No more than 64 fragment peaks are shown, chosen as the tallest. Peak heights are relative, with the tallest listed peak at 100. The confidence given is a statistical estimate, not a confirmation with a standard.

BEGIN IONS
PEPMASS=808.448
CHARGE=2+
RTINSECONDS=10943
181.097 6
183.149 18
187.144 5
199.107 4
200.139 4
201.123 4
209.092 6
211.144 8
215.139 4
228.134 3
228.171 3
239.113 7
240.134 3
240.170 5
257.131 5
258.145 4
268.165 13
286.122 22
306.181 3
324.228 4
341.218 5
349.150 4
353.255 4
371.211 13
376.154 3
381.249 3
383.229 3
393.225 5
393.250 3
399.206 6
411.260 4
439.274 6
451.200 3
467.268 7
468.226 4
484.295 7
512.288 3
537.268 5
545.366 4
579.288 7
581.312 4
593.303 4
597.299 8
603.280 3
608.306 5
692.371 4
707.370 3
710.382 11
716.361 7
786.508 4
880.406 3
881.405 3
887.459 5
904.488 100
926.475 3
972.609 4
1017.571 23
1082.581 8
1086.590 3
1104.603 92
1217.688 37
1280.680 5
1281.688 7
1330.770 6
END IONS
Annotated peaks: y3 +AFR 393.23 | y5 +AE 593.30 | y8 +PTL 904.49 | y9 +L 1017.57 | y10 +S 1104.60 | y11 +L 1217.69 | y12 +L 1330.77 | b3 +MGP 286.12 | b4 +L 399.21 | b5 +L 512.29 | y8-NH3 887.46 | y10-H2O 1086.59 | b6-H2O 581.31 | a4 371.21 | a5 484.30 | PT-H2O internal 181.10 | PL-CO internal 183.15 | TL-CO internal 187.14 | PT internal 199.11 | LS internal 201.12 | PL internal 211.14 | TL internal 215.14 | GPL internal 268.17 | PLL internal 324.23 | GPLL internal 381.25 | PTLA internal 383.23 | PLLS internal 411.26
Interpretation: MGPLLSLPTLAEAFR [very strong, 99%]
Chemical formula: C74H122N18O20S
Theoretical neutral mass: 1614.8803 Da
Matched intensity: 70%
Backbone bonds with an ion: 7 of 14
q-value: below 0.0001
Protein: Transcriptional regulator (CT1002, Q8KDP3)
Protein positions: 57-71
Order taken from the database: M1-P3, P8-L10, A11-E12, A13-R15

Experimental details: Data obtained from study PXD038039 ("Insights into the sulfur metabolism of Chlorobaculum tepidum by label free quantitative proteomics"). The sample was obtained from Chlorobaculum tepidum TLS. Conditions of this sample: material: whole cell lysate; time: 20 hours post incubation. Protease for the digest: trypsin. Fragmentation mode: HCD.